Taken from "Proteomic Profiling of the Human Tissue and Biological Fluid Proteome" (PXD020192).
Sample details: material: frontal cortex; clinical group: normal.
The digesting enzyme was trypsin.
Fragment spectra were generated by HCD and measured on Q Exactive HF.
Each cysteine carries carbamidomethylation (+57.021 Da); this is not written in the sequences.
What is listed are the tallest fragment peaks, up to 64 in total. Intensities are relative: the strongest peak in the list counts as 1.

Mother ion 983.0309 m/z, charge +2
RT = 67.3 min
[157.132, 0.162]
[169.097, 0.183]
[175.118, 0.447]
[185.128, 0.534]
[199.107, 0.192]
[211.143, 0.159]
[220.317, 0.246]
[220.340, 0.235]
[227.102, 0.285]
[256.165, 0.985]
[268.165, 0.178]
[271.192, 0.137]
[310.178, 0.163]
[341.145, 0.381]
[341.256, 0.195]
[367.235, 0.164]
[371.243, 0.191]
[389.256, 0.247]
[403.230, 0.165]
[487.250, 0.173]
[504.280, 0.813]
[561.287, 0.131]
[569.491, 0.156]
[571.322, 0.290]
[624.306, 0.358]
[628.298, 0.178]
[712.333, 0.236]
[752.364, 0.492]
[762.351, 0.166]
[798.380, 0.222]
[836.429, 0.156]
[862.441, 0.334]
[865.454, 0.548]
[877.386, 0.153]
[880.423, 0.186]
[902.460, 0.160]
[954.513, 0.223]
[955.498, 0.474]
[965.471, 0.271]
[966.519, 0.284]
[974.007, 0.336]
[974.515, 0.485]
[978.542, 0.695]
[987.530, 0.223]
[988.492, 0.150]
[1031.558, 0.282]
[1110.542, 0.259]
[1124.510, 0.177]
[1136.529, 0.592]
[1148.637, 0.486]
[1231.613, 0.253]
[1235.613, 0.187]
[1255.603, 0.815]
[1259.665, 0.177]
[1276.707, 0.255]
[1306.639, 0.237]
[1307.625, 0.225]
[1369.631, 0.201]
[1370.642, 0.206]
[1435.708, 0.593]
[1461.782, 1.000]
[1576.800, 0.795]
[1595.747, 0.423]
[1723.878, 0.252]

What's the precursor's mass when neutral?
1964.047 Da, i.e. (m/z − 1.00728) × 2.

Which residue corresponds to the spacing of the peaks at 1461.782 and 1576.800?
Here the gap is 115.018, a match for asparagine (N) with deamidation with its residue mass of 115.027.

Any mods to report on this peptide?
Yes, this peptide has deamidation on N4.

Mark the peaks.
y1 175.12 | y5 624.31 | y6 752.36 | y7 865.45 | y8 978.54 | y10 1148.64 | y11 1276.71 | y13 1461.78 | y14 1576.80 | y15 1723.88 | y15^2+ 862.44 | b3 389.26 | b4 504.28 | b9 987.53 | y11-NH3 1259.67 | b3-H2O 371.24 | b4-NH3 487.25 | precursor-H2O^2+ 974.01 | precursor-NH3^2+ 974.52

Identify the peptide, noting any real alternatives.
1. KLFN(+0.98)GQQGIIIQNFSTR [99%]

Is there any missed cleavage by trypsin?
Missed cleavages: 1; C-terminal to K1.